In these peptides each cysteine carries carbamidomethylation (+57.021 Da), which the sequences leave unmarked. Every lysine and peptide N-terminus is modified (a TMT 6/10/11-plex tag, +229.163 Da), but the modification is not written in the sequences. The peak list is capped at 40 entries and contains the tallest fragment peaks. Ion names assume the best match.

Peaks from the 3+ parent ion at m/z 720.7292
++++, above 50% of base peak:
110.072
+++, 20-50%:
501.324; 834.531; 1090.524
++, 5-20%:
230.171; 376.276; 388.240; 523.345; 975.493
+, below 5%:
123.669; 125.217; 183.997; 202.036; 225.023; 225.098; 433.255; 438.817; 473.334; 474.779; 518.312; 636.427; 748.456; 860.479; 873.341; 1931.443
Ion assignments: 376.276 y1, 523.345 y2, 636.427 y3, 834.531 y5, 388.240 b2, 501.324 b3, 860.479 b6, 975.493 b7, 1090.524 b8, 473.334 a3, 110.072 Imm-H, 230.171 whole tag
Peptide: GTLPFDDDHVPTLFK (99%)
Elemental formula: C95[13C]8H156N20[15N]2O28
Monoisotopic mass: 2159.1669 Da
Error: -0.5 ppm
Explained intensity: 88%
Organism: Homo sapiens

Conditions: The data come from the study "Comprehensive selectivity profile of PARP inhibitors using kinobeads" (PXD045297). The origin of the sample is Homo sapiens. Recorded for this sample: material: lysate mix of HEK293, K-562, HepG2 cells and placenta; method: kinobeads pull-down, TMT labelled. Proteins were digested with trypsin.